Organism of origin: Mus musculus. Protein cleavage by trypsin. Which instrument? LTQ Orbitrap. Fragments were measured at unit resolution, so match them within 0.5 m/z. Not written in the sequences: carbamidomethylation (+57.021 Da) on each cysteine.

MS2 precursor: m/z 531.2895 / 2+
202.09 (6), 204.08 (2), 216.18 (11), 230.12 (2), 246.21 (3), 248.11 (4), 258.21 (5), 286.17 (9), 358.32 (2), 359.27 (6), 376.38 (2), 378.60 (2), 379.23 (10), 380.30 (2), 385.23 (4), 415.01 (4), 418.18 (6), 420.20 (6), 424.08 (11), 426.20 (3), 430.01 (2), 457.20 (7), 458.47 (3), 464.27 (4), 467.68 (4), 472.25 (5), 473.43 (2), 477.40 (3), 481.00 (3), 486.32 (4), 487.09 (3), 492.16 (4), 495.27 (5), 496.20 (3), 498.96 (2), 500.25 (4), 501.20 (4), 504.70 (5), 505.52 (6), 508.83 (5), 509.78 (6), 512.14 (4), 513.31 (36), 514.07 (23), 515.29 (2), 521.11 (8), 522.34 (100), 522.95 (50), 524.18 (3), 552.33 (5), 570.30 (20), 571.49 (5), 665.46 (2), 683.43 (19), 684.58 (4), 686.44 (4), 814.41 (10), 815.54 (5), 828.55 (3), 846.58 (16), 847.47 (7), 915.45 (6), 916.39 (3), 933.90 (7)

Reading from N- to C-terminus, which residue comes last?
Lysine, K.

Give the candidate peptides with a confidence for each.
TNYIGHKTK
ID confidence: secure, 99%

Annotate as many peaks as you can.
precursor-18(2+) 522.34, y4 513.31, y5 570.30, y6 683.43, y7 846.58, y7(2+) 424.08, b2 216.18, b7 814.41, b3 379.23, y5(2+) 286.17, y7 13C 847.47, y3-17 359.27, b8 915.45, b7 13C 815.54, y5 13C 571.49, y5-18 552.33, y4-18 495.27, y6 13C 684.58, a4 464.27, b6 686.44, y2 248.11, b4 492.16, y7-18 828.55, b8 13C 916.39, y2-18 230.12, y6-18 665.46, y3-18 358.32, b3 13C 380.30, y3 376.38

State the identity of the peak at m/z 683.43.
m/z 683.43: y6, the last 6 residues (IGHKTK), charge 1+.

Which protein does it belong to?
Thrombospondin-1 (Thbs1, P35441), residues 256 to 264.